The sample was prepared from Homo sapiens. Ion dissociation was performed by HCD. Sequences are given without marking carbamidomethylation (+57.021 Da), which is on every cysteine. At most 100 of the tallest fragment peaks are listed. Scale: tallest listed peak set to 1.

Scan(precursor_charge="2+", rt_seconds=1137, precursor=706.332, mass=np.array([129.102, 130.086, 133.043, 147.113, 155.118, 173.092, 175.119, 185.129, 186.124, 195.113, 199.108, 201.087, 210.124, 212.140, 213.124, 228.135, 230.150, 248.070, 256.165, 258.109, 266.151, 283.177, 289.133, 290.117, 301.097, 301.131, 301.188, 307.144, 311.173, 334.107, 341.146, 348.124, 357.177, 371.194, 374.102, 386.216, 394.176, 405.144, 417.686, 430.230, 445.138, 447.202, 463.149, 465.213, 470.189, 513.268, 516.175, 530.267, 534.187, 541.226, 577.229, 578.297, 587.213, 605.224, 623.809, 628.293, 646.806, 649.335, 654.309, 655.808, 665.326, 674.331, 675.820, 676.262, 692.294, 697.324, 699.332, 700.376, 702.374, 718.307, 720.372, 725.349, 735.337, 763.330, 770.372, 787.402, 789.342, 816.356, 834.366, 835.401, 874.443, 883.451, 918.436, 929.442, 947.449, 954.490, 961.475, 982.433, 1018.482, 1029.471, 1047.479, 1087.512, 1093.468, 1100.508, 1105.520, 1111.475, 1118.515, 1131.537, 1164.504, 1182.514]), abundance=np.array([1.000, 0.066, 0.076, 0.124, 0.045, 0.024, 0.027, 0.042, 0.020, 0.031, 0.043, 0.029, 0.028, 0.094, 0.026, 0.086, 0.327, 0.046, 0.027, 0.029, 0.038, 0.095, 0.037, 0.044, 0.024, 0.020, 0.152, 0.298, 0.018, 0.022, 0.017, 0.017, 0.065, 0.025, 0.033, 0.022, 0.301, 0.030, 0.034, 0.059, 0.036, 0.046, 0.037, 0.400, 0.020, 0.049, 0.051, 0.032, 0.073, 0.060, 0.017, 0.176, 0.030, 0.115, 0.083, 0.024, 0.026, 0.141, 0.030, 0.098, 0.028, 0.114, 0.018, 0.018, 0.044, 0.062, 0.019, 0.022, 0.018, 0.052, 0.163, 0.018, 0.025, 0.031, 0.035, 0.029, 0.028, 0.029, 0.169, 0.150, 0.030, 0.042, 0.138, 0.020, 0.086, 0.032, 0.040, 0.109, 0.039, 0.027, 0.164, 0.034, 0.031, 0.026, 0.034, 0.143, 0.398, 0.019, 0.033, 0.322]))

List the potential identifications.
1. TKAEM[Oxidation]DAAIASCK [0.99]

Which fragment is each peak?
- 147.113: y1+
- 307.144: y2+
- 394.176: y3+
- 465.213: y4+
- 578.297: y5+
- 649.335: y6+
- 720.372: y7+
- 835.401: y8+
- 982.433: y9+
- 1111.475: y10+
- 1182.514: y11+
- 655.808: y12++
- 230.150: b2+
- 301.188: b3+
- 430.230: b4+
- 692.294: b6+
- 763.330: b7+
- 834.366: b8+
- 417.686: b8++
- 947.449: b9+
- 1018.482: b10+
- 1105.520: b11+
- 129.102: y1-H2O+
- 130.086: y1-NH3+
- 289.133: y2-H2O+
- 290.117: y2-NH3+
- 447.202: y4-H2O+
- 918.436: y9-CH4SO+
- 1047.479: y10-CH4SO+
- 1093.468: y10-H2O+
- 1118.515: y11-CH4SO+
- 1164.504: y11-H2O+
- 623.809: y12-CH4SO++
- 646.806: y12-H2O++
- 212.140: b2-H2O+
- 213.124: b2-NH3+
- 283.177: b3-H2O+
- 513.268: b5-CH4SO+
- 628.293: b6-CH4SO+
- 699.332: b7-CH4SO+
- 770.372: b8-CH4SO+
- 816.356: b8-H2O+
- 883.451: b9-CH4SO+
- 929.442: b9-H2O+
- 954.490: b10-CH4SO+
- 1087.512: b11-H2O+
- 735.337: a7+
- 674.331: p-CH4SO++
- 697.324: p-H2O++
- 173.092: internal-AE-CO
- 185.129: internal-AI
- 201.087: internal-AE
- 248.070: internal-SC
- 256.165: internal-AAI
- 258.109: internal-DAA
- 334.107: internal-M[Oxidation]DA
- 348.124: internal-AEM[Oxidation]
- 371.194: internal-DAAI
- 405.144: internal-M[Oxidation]DAA
- 463.149: internal-AEM[Oxidation]D
- 133.043: imm C(cam)

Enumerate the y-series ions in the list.
y1, y2, y3, y4, y5, y6, y7, y8, y9, y10, y11 and y12.

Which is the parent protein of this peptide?
Methylmalonate-semialdehyde/malonate-semialdehyde dehydrogenase [acylating], mitochondrial (ALDH6A1, Q02252), residues 75 to 87.

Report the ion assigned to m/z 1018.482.
m/z: 1018.482 | Ion: b10+ | Description: the first 10 residues (TKAEMDAAIA), charge 1+